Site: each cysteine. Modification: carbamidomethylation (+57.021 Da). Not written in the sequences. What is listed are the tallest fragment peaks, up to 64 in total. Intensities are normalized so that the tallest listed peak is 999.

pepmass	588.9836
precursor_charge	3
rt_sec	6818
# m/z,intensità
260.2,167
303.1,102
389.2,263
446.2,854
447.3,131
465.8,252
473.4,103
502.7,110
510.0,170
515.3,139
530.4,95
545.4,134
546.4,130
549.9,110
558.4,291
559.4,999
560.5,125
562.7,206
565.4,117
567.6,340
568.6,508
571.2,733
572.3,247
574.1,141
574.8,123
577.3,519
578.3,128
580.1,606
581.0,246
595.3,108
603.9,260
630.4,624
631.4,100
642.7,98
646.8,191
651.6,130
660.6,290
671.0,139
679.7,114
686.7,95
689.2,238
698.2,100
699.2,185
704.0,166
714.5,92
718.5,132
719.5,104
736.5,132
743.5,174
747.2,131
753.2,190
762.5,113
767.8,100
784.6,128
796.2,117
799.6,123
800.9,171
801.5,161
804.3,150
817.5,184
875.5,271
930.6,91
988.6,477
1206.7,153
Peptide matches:
- TGTVTFEVEK[Carbamyl]AIGEIK, 90%
Calculated mass: 1763.9305 Da
Precursor mass error: -0.9 ppm
Explained intensity: 46%
Residues the ladder does not order: T1-G2, T3-V4, T5-F6, E14-K16
Assignments:
y3 +EIK: 389.2
y4 +G: 446.2
y5 +I: 559.4
y6 +A: 630.4
y7 +K[Carbamyl]: 801.5
y8 +E: 930.6
y8^2+: 465.8
y9^2+ +V: 515.3
y10^2+ +E: 580.1
y12^2+ +TF: 704.0
y14^2+ +TV: 804.3
b10^2+: 568.6
b11 +A: 1206.7
b11^2+: 603.9
b12^2+ +I: 660.6
b13^2+ +G: 689.2
y2 or b3: 260.2
b14^2+ or y13^2+: 753.2
y4 iso1: 447.3
y5 iso1: 560.5
y6 iso1: 631.4

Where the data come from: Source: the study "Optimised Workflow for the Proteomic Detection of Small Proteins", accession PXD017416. Sample origin: Bacillus subtilis subsp. subtilis str. 168. Recorded for this sample: strain: 168 trp+; material: cells; extract: Lys-C digest; method: LTQ Orbitrap Elite, CID. Fragmentation = CID. The fragment scans are low resolution (about ±0.5 m/z).